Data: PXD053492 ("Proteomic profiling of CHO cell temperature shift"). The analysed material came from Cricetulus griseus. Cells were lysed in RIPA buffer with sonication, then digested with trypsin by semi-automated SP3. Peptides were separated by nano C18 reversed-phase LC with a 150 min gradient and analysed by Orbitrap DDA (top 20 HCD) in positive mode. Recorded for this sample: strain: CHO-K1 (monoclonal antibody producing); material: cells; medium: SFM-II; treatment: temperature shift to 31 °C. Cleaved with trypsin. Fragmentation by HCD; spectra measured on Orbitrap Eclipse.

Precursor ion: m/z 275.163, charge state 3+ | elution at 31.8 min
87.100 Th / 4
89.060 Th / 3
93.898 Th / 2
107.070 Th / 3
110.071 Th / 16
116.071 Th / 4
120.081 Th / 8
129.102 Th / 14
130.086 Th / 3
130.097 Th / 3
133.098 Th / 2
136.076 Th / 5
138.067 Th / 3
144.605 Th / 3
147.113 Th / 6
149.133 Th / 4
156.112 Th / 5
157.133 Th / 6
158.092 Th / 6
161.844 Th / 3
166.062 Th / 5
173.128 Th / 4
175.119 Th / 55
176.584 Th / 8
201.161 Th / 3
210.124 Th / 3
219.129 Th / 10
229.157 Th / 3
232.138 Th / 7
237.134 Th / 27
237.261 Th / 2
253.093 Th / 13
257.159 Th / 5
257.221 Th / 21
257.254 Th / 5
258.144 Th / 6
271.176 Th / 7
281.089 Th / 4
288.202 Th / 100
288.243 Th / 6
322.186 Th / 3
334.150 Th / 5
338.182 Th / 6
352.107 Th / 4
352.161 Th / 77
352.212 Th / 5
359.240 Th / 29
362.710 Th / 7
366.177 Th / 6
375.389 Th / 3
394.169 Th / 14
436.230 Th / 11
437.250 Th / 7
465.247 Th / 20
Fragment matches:
288.202	y2
352.161	b3
175.119	y1
359.240	y3
237.134	b2
465.247	b4
110.071	imm(H)
253.093	internal-HD
176.584	b3²⁺
271.176	y2-NH3
437.250	a4
362.710	y6²⁺
366.177	internal-HDL
158.092	y1-NH3
334.150	b3-H2O
144.605	y2²⁺
Suggested sequence: VHDLALR
Reliability: medium
Competing matches: VHDLAIR (very low)
Mass alone cannot separate the I and L versions.
Precursor neutral mass: 822.467 Da